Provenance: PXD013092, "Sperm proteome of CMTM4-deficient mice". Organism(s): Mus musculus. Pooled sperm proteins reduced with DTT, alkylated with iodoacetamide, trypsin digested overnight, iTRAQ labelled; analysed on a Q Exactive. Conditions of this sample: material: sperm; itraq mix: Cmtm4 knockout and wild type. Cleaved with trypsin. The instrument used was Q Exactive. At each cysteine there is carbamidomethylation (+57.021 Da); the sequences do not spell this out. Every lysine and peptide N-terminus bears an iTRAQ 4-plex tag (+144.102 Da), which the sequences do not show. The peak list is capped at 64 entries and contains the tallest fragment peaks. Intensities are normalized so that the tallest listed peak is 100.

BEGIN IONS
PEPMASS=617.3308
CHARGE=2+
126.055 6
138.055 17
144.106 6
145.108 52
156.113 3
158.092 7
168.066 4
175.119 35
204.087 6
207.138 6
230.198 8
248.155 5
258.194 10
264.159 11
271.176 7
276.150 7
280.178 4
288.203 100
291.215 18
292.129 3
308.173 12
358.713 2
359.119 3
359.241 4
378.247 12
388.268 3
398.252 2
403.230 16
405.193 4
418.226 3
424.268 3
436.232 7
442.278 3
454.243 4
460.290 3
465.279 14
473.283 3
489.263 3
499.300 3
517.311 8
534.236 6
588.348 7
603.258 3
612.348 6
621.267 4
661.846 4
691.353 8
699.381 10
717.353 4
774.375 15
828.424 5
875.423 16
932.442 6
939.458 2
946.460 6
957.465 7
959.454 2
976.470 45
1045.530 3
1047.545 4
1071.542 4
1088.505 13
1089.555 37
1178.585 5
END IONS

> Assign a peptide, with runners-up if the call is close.
ITTGAQDDLR (confidence 0.99)

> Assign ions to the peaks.
145.108: intact tag; 158.092: y1-NH3; 175.119: y1; 230.198: a1; 258.194: b1; 271.176: y2-NH3; 288.203: y2; 359.119: int QDD; 359.241: b2; 403.230: y3; 442.278: b3-H2O; 460.290: b3; 499.300: b4-H2O; 517.311: b4; 588.348: b5; 699.381: b6-NH3; 717.353: y6; 774.375: y7; 875.423: y8; 946.460: b8; 976.470: y9

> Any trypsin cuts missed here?
No site was missed.

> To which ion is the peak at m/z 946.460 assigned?
The peak at m/z 946.460 is b8: the first 8 residues (ITTGAQDD), charge 1+.